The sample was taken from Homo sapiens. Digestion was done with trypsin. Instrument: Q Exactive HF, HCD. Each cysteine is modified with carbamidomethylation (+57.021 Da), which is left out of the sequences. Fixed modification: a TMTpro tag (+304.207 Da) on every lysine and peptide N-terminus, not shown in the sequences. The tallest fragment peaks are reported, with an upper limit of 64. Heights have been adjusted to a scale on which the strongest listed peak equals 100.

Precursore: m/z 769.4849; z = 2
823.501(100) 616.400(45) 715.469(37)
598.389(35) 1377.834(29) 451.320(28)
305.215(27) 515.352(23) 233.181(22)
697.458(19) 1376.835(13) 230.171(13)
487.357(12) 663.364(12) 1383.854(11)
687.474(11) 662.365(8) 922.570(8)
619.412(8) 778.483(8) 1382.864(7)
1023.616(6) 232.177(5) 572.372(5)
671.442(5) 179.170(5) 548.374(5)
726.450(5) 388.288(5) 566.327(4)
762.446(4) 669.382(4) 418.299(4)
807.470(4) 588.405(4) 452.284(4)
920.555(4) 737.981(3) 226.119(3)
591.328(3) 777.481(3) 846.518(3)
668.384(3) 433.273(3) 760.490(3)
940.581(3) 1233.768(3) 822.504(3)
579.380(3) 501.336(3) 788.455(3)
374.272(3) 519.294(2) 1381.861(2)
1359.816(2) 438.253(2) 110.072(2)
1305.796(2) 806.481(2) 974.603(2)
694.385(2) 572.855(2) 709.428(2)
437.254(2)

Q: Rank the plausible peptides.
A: PITVPQFK
How sure: 0.99
Other possibilities: none found

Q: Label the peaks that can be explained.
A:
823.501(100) [y4] 616.400(45) [b3] 715.469(37) [b4]
598.389(35) [y2] 1377.834(29) [unassigned] 451.320(28) [y1]
305.215(27) [tag ion] 515.352(23) [b2] 233.181(22) [unassigned]
697.458(19) [b4-18] 1376.835(13) [unassigned] 230.171(13) [unassigned]
487.357(12) [a2] 663.364(12) [unassigned] 1383.854(11) [unassigned]
687.474(11) [a4] 662.365(8) [unassigned] 922.570(8) [y5]
619.412(8) [unassigned] 778.483(8) [unassigned] 1382.864(7) [unassigned]
1023.616(6) [y6] 232.177(5) [unassigned] 572.372(5) [unassigned]
671.442(5) [unassigned] 179.170(5) [unassigned] 548.374(5) [unassigned]
726.450(5) [y3] 388.288(5) [unassigned] 566.327(4) [unassigned]
762.446(4) [unassigned] 669.382(4) [unassigned] 418.299(4) [unassigned]
807.470(4) [unassigned] 588.405(4) [a3] 452.284(4) [unassigned]
920.555(4) [unassigned] 737.981(3) [unassigned] 226.119(3) [internal-PQ]
591.328(3) [unassigned] 777.481(3) [unassigned] 846.518(3) [unassigned]
668.384(3) [unassigned] 433.273(3) [unassigned] 760.490(3) [unassigned]
940.581(3) [b6] 1233.768(3) [unassigned] 822.504(3) [unassigned]
579.380(3) [unassigned] 501.336(3) [unassigned] 788.455(3) [unassigned]
374.272(3) [a1] 519.294(2) [unassigned] 1381.861(2) [unassigned]
1359.816(2) [unassigned] 438.253(2) [unassigned] 110.072(2) [unassigned]
1305.796(2) [unassigned] 806.481(2) [y4-17] 974.603(2) [unassigned]
694.385(2) [unassigned] 572.855(2) [unassigned] 709.428(2) [y3-17]
437.254(2) [unassigned]

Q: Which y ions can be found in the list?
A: y1, y2, y3, y4, y5 and y6.

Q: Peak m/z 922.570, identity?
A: The annotation at m/z 922.570 is y5, which stands for the last 5 residues (VPQFK), charge 1+.